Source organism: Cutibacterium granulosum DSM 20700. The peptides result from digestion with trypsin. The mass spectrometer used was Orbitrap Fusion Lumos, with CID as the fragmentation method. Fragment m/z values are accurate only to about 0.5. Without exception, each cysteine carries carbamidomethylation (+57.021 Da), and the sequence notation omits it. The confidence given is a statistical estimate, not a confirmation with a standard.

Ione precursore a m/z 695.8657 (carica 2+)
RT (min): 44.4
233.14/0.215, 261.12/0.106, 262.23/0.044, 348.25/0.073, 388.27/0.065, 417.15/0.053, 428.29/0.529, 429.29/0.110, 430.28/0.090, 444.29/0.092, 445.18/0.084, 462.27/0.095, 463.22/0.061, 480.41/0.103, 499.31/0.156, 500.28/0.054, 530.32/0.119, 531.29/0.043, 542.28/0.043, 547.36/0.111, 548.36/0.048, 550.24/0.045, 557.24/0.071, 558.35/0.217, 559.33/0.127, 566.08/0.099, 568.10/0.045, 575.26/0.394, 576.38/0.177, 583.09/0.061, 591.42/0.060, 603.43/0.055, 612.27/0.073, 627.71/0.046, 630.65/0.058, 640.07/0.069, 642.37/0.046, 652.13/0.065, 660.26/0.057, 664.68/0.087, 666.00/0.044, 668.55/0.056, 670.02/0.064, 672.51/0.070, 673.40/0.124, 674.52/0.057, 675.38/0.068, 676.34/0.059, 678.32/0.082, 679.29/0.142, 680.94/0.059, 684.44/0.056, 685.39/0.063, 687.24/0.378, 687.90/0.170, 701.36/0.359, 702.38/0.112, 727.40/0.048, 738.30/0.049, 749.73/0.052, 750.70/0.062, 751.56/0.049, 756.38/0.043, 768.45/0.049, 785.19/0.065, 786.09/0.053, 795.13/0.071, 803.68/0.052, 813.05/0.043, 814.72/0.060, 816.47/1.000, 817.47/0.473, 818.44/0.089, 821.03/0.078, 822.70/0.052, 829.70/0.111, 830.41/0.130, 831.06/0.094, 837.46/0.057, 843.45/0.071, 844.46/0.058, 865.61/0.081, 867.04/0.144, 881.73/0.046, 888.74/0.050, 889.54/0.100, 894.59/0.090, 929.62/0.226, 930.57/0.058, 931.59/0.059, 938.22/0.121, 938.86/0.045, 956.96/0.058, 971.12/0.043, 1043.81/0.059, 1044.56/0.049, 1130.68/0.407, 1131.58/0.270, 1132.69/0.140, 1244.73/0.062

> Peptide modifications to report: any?
No, none.

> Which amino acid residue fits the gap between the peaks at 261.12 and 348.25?
With a residue mass of 87.03, serine (S) matches the gap of 87.13.

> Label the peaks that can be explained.
y8: 816.47
y8 iso1: 817.47
y11: 1130.68
b5: 575.26
parent-H2O++: 687.24
y7: 701.36
y11 iso1: 1131.58
y9: 929.62
b5-NH3: 558.35
a2: 233.14
b5 iso1: 576.38
b6-NH3: 673.40
y7 iso1: 702.38
a5: 547.36
b2: 261.12
y11++: 566.08
b4: 462.27
b4-H2O: 444.29
b3: 348.25
b6-H2O: 672.51
y4: 388.27
b12: 1244.73
y9 iso1: 930.57
b6-NH3 iso1: 674.52
y7-NH3: 684.44

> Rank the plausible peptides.
FISNIDPTDAAVK, probability 99%

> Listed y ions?
y4, y7, y8, y9 and y11.

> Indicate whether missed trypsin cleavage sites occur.
No missed sites.